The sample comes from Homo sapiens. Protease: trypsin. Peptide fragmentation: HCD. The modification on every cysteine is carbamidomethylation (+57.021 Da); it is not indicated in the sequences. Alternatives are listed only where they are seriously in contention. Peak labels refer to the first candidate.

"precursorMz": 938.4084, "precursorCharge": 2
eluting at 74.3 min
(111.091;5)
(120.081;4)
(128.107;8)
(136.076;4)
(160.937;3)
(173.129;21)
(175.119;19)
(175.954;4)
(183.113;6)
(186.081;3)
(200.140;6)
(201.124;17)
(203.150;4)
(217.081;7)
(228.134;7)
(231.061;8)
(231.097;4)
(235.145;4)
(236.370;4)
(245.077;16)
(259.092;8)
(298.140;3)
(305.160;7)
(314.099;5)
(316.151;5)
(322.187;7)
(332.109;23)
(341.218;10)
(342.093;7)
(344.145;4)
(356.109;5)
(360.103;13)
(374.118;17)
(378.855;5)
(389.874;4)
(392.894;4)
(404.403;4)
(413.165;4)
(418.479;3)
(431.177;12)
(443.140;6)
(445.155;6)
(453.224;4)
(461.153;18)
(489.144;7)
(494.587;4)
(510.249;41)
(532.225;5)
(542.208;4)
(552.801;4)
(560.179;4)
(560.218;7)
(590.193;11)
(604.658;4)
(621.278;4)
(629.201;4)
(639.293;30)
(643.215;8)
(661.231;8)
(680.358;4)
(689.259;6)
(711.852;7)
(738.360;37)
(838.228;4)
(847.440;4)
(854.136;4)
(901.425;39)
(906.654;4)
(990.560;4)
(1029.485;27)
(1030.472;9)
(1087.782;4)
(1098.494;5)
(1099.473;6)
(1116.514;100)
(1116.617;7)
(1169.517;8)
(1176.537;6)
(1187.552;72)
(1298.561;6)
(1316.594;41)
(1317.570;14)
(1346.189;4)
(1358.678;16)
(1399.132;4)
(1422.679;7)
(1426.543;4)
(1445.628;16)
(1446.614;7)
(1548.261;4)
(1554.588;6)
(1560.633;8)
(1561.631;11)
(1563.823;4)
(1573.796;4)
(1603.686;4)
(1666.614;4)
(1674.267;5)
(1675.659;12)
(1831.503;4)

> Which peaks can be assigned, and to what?
y1 175.119, y2 322.187, y3 453.224, y4 510.249, y5 639.293, y6 738.360, y7 901.425, y8 1029.485, y9 1116.514, y10 1187.552, y11 1316.594, y12 1445.628, b2 201.124, b3 316.151, b4 431.177, b5 560.218, b6 689.259, y2-NH3 305.160, y5-H2O 621.278, y9-H2O 1098.494, b2-H2O 183.113, b3-H2O 298.140, b4-H2O 413.165, b5-H2O 542.208, a2 173.129, a5 532.225, int TD 217.081, int DD 231.061, int EE-CO 231.097, int DE 245.077, int EE 259.092, int TDD-H2O 314.099, int TDD 332.109, int DDE-H2O 342.093, int DEE-H2O 356.109, int DDE 360.103, int DEE 374.118, int DEEA 445.155, int TDDE 461.153, int DDEE 489.144, imm F 120.081, imm Y 136.076

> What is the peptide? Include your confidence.
VTDDEEASQYVEGMFR
Confidence in the match: 99%
Lower-ranked matches: nothing close

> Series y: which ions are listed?
y1, y2, y3, y4, y5, y6, y7, y8, y9, y10, y11 and y12.

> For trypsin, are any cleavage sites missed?
It has none.

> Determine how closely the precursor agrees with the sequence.
Since the calculated m/z is 938.4069, the error works out to +1.6 ppm.

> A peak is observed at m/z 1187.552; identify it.
The signal at m/z 1187.552 corresponds to y10, namely the last 10 residues (ASQYVEGMFR), charge 1+.